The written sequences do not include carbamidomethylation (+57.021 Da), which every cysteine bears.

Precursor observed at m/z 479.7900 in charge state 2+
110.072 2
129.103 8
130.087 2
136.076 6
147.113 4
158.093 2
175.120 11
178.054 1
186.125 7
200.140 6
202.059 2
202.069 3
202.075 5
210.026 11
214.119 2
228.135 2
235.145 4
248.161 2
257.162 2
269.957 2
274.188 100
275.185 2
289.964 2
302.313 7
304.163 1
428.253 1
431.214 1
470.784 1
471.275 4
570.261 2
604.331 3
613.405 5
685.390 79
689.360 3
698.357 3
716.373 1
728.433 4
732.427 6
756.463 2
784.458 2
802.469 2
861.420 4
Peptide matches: {"KAKVEEVR": 0.45, "KAGIESVVR": 0.15}
What each peak is under the best match: y1 at 175.12, y2 at 274.19, b2 at 200.14, b6 at 685.39, b7 at 784.46, y1-NH3 at 158.09, y2-NH3 at 257.16, a7 at 756.46, parent-H2O²⁺ at 470.78, parent-NH3²⁺ at 471.28, internal-AKVE at 428.25

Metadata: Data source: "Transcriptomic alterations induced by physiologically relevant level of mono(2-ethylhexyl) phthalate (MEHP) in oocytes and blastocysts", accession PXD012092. The sample derives from Bos taurus. Experimental condition: material: in vitro matured oocytes (pool of 200). Enzyme: trypsin. Spectrometer: Q Exactive.